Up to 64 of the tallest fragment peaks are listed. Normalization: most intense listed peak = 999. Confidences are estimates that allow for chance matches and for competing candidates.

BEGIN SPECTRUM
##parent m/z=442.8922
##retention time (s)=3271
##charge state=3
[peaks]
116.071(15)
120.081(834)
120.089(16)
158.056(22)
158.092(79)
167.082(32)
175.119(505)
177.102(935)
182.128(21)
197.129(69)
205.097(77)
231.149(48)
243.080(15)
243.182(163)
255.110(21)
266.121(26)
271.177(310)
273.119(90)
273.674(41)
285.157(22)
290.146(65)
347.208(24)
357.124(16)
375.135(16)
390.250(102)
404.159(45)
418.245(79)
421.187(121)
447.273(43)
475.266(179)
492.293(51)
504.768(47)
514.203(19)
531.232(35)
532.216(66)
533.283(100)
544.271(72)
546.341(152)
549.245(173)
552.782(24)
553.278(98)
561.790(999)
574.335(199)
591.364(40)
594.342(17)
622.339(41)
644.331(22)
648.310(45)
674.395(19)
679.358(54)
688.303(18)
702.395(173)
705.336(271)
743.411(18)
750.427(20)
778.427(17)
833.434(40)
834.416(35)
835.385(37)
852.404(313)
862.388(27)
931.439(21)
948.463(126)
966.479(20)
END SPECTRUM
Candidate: GFGGK(+28.03)FGVQMDR, probability 90%
Modified residues: dimethylation on K5
Elemental formula: C59H91N17O16S
Theoretical neutral mass: 1325.6550 Da
Matched intensity: 78%
Bonds covered: 10 of 11
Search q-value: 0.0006
Organism: Mus musculus
Explained peaks:
120.08: F immonium
158.09: y1-17
175.12: y1
177.10: a2
205.10: b2
266.12: y4-18^2
271.18: GGK(+28.03) internal
273.12: y2-17
285.16: GVQ internal
290.15: y2
375.14: QMD internal
404.16: y3-17
418.25: FGGK(+28.03) internal
421.19: y3
447.27: a5
475.27: b5
504.77: y8^2
531.23: y4-18
532.22: y4-17
533.28: y9^2
549.25: y4
552.78: y10-18^2
553.28: y10-17^2
561.79: y10^2
594.34: a6
622.34: b6
648.31: y5
679.36: b7
688.30: y6-17
705.34: y6
750.43: a8
778.43: b8
835.39: y7-17
852.40: y7

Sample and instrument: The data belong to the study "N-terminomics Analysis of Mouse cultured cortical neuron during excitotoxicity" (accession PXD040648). Sample species: Mus musculus. The sample: strain: C57BL/6; material: primary cortical neurons (embryonic, 7 days in vitro); medium: neurobasal medium with B27; extract: N-terminal peptide enrichment (TAILS); fraction: fraction 2. Protease: trypsin. Fragmentation was carried out by HCD, with LTQ Orbitrap as the instrument.